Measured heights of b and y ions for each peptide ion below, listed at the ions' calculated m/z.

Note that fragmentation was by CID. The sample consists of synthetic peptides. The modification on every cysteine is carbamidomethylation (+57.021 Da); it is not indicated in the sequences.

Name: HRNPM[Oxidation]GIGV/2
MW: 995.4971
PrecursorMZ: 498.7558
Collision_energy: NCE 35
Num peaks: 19
175.108 3 y2
253.135 1 b4++
288.192 1 y3
294.167 13 b2
326.653 6 b5++
345.213 1 y4
355.164 16 b6++
408.210 22 b3
411.706 100 b7++
440.216 42 b8++
492.249 1 y5
505.263 1 b4
589.301 10 y6
652.298 7 b5
703.344 9 y7
709.320 4 b6
822.404 4 b7
859.445 5 y8
879.425 1 b8

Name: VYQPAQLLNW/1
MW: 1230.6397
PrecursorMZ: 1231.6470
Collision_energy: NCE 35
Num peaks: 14
391.198 1 b3
432.224 1 y3
488.250 1 b4
545.308 1 y4
559.287 2 b5
673.367 7 y5
687.346 14 b6
744.404 1 y6
800.430 37 b7
841.457 100 y7
913.514 73 b8
969.515 24 y8
1027.557 62 b9
1132.579 1 y9

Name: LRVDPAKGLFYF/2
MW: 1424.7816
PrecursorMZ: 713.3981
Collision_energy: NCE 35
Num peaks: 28
270.192 4 b2
329.150 7 y2
369.261 3 b3
390.740 1 b7++
419.251 2 b8++
423.231 1 y7++
471.758 1 y8++
476.218 5 y3
484.288 100 b4
529.271 1 y9++
549.327 10 b10++
581.341 4 b5
589.302 1 y4
630.859 29 b11++
646.324 2 y5
652.378 20 b6
656.856 1 y11++
774.419 5 y6
780.473 24 b7
837.494 3 b8
845.456 1 y7
942.508 49 y8
950.578 17 b9
1057.535 1 y9
1097.647 10 b10
1156.604 1 y10
1260.710 1 b11
1312.705 1 y11

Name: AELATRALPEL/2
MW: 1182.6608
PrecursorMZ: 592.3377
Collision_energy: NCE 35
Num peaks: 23
201.087 1 b2
261.145 1 y2
314.171 4 b3
357.201 1 b7++
358.197 79 y3
385.208 1 b4
400.237 1 y7++
413.743 1 b8++
462.269 2 b9++
471.281 4 y4
486.256 1 b5
492.298 2 y9++
526.790 8 b10++
542.318 1 y5
642.357 1 b6
698.420 1 y6
713.394 3 b7
799.467 1 y7
826.478 100 b8
870.504 2 y8
923.531 1 b9
983.588 1 y9
1052.573 1 b10

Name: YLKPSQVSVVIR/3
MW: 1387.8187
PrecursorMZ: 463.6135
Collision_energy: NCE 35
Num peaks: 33
175.119 2 y1
203.128 1 b3++
243.674 7 y4++
251.655 1 b4++
277.155 16 b2
287.190 17 y5++
288.203 14 y2
295.171 1 b5++
336.724 18 y6++
359.200 25 b6++
387.271 76 y3
400.753 4 y7++
405.250 21 b3
408.734 78 b7++
452.250 53 b8++
486.340 50 y4
492.795 14 y9++
501.785 12 b9++
551.319 8 b10++
556.843 61 y10++
573.372 100 y5
589.334 8 b5
607.861 2 b11++
613.385 7 y11++
672.440 22 y6
717.393 35 b6
800.499 1 y7
816.461 13 b7
887.531 1 y8
903.493 4 b8
984.584 1 y9
1002.562 1 b9
1101.630 1 b10

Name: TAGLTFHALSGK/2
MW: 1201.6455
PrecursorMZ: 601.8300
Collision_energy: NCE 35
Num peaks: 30
173.092 2 b2
204.134 3 y2
230.114 14 b3
291.166 14 y3
306.677 1 y6++
343.198 7 b4
364.690 1 b7++
380.211 1 y7++
400.208 1 b8++
404.250 8 y4
430.735 7 y8++
444.245 4 b5
475.287 14 y5
487.277 9 y9++
500.267 1 b10++
515.788 100 y10++
528.777 1 b11++
551.306 16 y11++
591.314 2 b6
612.346 20 y6
728.373 8 b7
759.415 42 y7
799.410 7 b8
860.462 78 y8
912.494 19 b9
973.547 4 y9
999.526 6 b10
1030.568 23 y10
1056.547 2 b11
1101.605 1 y11

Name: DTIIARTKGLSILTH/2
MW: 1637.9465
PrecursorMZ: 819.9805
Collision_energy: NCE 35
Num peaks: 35
257.124 14 y2
330.166 6 b3
370.208 13 y3
386.222 1 b7++
443.250 5 b4
450.269 1 b8++
483.293 7 y4
485.290 2 y9++
514.287 3 b5
535.322 4 b10++
563.341 4 y10++
570.325 22 y5
598.859 6 y11++
635.380 11 b12++
655.401 8 y12++
670.388 20 b6
683.409 15 y6
691.922 7 b13++
740.430 44 y7
742.446 26 b14++
762.467 100 y14++
771.436 17 b7
868.525 7 y8
899.531 44 b8
956.552 8 b9
969.573 9 y9
1069.636 38 b10
1125.674 5 y10
1156.668 8 b11
1196.711 7 y11
1269.753 33 b12
1309.795 3 y12
1382.837 53 b13
1422.879 1 y13
1483.884 29 b14

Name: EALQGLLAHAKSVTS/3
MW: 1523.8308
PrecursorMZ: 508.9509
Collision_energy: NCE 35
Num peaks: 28
201.087 1 b2
207.098 1 y2
261.150 1 y5++
306.166 1 y3
314.171 1 b3
365.198 4 y7++
393.198 1 y4
400.717 9 y8++
442.230 26 b4
457.259 34 y9++
499.251 1 b5
502.780 1 b10++
513.801 1 y10++
521.293 1 y5
542.311 100 y11++
592.330 1 y6
606.341 20 y12++
610.343 1 b12++
612.335 1 b6
662.883 6 y13++
698.401 1 y14++
710.401 1 b14++
725.419 1 b7
729.389 1 y7
796.456 1 b8
800.426 1 y8
913.510 1 y9
1004.552 1 b10

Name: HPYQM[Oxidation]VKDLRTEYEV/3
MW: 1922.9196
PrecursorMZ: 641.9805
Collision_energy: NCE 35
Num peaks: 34
235.119 7 b2
247.129 1 y2
337.142 1 b5++
386.676 1 b6++
398.182 1 b3
410.192 2 y3
455.237 1 y7++
508.237 5 b8++
526.241 3 b4
539.235 1 y4
576.798 3 y9++
626.333 2 y10++
642.830 1 b10++
673.276 1 b5
693.353 1 b11++
699.850 1 y11++
757.875 3 b12++
763.880 2 y12++
772.345 4 b6
796.384 2 y6
839.406 7 b13++
845.411 27 y13++
893.938 100 y14++
900.440 1 b7
903.928 20 b14++
909.468 9 y7
1015.467 1 b8
1024.495 7 y8
1128.551 1 b9
1152.589 2 y9
1251.658 1 y10
1284.652 1 b10
1398.693 1 y11
1526.752 1 y12

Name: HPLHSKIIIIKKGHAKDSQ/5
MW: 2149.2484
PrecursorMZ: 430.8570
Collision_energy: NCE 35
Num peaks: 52
147.076 4 y1
162.425 1 b4+++
191.436 1 b5+++
229.114 4 y6+++
234.108 2 y2
234.134 2 b6+++
235.119 6 b2
239.119 1 y4++
243.135 10 b4++
248.121 1 y7+++
286.651 1 b5++
290.819 1 y8+++
309.524 2 b8+++
333.517 2 y9+++
343.167 6 y6++
347.219 4 b9+++
348.203 5 b3
349.135 3 y3
350.698 8 b6++
371.212 5 y10+++
371.678 5 y7++
435.725 1 y8++
463.782 8 b8++
470.310 7 b12+++
477.230 7 y4
484.296 28 y13+++
485.262 15 b4
489.317 8 b13+++
499.773 100 y9++
520.324 22 b9++
526.995 8 y14+++
548.267 11 y5
556.315 33 y10++
558.682 3 b15+++
572.294 6 b5
576.866 3 b10++
601.691 12 y16+++
612.857 9 y11++
639.386 1 y17+++
639.723 1 b17+++
668.734 1 b18+++
669.399 4 y12++
685.326 2 y6
704.961 1 b12++
725.941 5 y13++
733.472 1 b13++
742.348 1 y7
813.473 1 b7
833.504 1 y15++
837.520 1 b15++
870.443 1 y8
901.567 1 b16++

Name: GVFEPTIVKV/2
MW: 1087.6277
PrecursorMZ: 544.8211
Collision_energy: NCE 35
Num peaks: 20
157.097 1 b2
246.181 60 y2
304.166 7 b3
328.721 2 y6++
345.250 10 y3
393.242 1 y7++
433.208 23 b4
458.334 6 y4
466.776 78 y8++
486.282 26 b9++
516.310 2 y9++
530.261 2 b5
559.381 1 y5
631.309 1 b6
656.434 41 y6
744.393 11 b7
785.477 16 y7
843.461 100 b8
932.545 25 y8
971.556 7 b9